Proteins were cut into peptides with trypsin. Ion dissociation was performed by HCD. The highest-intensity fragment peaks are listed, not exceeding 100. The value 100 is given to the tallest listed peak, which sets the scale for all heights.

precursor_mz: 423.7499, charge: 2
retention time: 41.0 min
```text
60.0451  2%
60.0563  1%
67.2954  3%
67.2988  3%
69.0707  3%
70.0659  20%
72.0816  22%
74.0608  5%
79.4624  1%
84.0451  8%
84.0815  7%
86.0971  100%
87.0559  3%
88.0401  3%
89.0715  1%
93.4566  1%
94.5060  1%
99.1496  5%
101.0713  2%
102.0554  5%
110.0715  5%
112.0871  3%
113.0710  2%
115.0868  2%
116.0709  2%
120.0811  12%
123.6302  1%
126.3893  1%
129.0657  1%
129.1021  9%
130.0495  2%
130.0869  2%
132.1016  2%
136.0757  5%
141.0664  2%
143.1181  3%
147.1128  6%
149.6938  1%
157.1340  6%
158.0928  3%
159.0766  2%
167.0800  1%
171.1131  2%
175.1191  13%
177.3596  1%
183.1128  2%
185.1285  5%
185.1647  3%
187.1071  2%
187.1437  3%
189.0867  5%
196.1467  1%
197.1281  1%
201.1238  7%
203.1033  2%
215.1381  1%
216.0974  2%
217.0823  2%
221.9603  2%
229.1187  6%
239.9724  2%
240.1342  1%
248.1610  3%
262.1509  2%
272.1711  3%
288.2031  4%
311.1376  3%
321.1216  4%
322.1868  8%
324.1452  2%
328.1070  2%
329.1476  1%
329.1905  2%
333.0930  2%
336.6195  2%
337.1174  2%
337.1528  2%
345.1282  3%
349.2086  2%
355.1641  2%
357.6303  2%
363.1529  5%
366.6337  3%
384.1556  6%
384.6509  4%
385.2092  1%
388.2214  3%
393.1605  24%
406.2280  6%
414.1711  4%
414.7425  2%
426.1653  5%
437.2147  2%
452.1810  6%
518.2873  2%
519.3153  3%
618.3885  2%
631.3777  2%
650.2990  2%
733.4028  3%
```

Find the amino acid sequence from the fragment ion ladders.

Since the precursor at m/z 423.7499 has charge 2+, its neutral mass is 845.485 Da.

y-ion ladder, read starting at the C-terminus, from H2O plus a proton (19.018):
y1 147.1128: +128.0950 = K
y2 248.1610: +101.0482 = T
y3 349.2086: +101.0476 = T
y4 406.2280: +57.0194 = G
y5 519.3153: +113.0873 = L/I
y6 618.3885: +99.0732 = V
y7 733.4028: +115.0143 = D
Spacing between the final y ion and MH+: 113.09 = L/I

So the match is IDVIGTTK, and its mass works out to 845.486 Da. Caveat: nothing in these steps tells L from I.

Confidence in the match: 99%
Ion assignments: 72.0816 (immonium V), 74.0608 (immonium T), 84.0815 (immonium K-NH3), 86.0971 (immonium L/I), 88.0401 (immonium D), 129.1021 (y1-H2O), 130.0869 (y1-NH3), 147.1128 (y1), 201.1238 (a2), 229.1187 (b2), 248.1610 (y2), 349.2086 (y3), 385.2092 (int DVIG), 388.2214 (y4-H2O), 406.2280 (y4), 414.7425 (precursor-H2O²⁺), 519.3153 (y5), 618.3885 (y6), 733.4028 (y7)